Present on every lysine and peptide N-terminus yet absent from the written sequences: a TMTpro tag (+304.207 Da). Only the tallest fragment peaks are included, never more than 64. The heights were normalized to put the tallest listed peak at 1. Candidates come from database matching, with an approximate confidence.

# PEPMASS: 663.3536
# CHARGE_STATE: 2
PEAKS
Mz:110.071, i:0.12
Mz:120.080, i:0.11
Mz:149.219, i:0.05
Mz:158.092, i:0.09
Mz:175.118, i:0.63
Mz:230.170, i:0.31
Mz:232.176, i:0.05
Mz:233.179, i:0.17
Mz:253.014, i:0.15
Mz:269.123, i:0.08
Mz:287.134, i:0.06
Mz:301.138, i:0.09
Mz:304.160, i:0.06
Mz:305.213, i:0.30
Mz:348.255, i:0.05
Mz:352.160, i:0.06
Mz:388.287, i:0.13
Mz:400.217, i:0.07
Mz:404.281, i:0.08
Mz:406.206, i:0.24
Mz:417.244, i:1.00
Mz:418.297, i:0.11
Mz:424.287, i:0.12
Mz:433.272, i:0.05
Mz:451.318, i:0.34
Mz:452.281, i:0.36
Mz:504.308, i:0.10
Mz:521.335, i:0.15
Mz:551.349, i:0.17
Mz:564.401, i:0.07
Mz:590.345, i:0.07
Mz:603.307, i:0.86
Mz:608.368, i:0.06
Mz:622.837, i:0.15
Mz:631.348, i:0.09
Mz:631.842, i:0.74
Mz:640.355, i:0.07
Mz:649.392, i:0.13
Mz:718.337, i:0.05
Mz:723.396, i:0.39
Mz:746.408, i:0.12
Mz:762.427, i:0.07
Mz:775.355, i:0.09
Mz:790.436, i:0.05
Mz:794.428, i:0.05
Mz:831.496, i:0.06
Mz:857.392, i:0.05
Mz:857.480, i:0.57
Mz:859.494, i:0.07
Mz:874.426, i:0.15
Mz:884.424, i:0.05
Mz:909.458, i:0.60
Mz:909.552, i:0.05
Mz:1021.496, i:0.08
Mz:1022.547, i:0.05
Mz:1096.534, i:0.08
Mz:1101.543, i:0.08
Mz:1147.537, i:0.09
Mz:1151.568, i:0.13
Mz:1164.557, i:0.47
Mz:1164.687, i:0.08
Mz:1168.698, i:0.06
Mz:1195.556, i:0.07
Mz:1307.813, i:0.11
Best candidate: FVGDADLER
ID confidence: confident
Mods: only the fixed ones
Monoisotopic mass: 1324.6948 Da
Share of listed intensity explained: 47%
Backbone bonds with an ion: 8 of 8
Neutral mass: 1324.693 Da
Residues the ladder does not order: none
Fragment annotation: {"y(1)": 175.118, "y(2)": 304.160, "y(3)": 417.244, "y(5)": 603.307, "y(6)": 718.337, "y(7)": 775.355, "y(8)": 874.426, "b(1)": 452.281, "b(2)": 551.349, "b(3)": 608.368, "b(4)": 723.396, "b(5)": 794.428, "b(6)": 909.458, "b(7)": 1022.547, "y(1)-NH3": 158.092, "y(2)-NH3": 287.134, "y(3)-NH3": 400.217, "y(8)-NH3": 857.392, "a(1)": 424.287, "F immonium": 120.080, "whole tag": 305.213}

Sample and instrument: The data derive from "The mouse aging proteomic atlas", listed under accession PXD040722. The sample originates from Mus musculus. Sample details: strain: C57BL/6J; genotype: wild type; mixed in run: ages 6, 15, 24 and 30 months. The digesting enzyme was trypsin. The mass spectrometer was Orbitrap Fusion Lumos.